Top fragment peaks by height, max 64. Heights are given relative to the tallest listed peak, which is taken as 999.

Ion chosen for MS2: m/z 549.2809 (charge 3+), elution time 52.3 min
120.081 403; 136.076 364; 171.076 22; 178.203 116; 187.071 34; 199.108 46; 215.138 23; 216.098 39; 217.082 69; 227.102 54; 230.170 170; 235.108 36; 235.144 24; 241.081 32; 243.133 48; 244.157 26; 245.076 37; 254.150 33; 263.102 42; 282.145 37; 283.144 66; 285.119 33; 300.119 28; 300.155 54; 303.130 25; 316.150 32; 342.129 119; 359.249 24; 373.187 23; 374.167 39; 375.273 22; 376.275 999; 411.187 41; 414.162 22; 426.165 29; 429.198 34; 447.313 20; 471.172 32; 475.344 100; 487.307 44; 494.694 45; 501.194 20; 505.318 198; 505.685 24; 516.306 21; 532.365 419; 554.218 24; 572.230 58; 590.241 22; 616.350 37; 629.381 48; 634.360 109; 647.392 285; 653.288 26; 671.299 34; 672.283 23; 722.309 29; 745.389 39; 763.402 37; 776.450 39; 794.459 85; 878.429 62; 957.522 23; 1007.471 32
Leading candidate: ASNTSEVYFDGVK[+229.1629] - 99%
Modifications: a TMT 6/10/11-plex tag on K13
Error: +0.6 ppm
Bonds covered: 8 of 12
Observed mass: 1644.821 Da
Order not fixed by the main ion series: A1-T4, S5-E6
Peak assignments: 376.275 -> y1, 532.365 -> y3, 120.081 -> F immonium, 136.076 -> Y immonium, 647.392 -> y4, 230.170 -> intact tag, 475.344 -> y2, 794.459 -> y5, 217.082 -> SE internal, 572.230 -> b6-H2O, 629.381 -> y4-H2O, 263.102 -> FD internal, 776.450 -> y5-H2O, 216.098 -> NT internal, 374.167 -> b4, 235.108 -> FD-CO internal, 671.299 -> b7-H2O, 285.119 -> SNT-H2O internal, 316.150 -> SEV internal, 426.165 -> YFD internal, 303.130 -> SNT internal, 359.249 -> y1-NH3, 957.522 -> y6, 672.283 -> b7-NH3, 590.241 -> b6

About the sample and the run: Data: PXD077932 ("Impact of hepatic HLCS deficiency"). The sample analysed here came from Mus musculus. The proteins were cleaved with trypsin. Instrument: Orbitrap Fusion Lumos, HCD.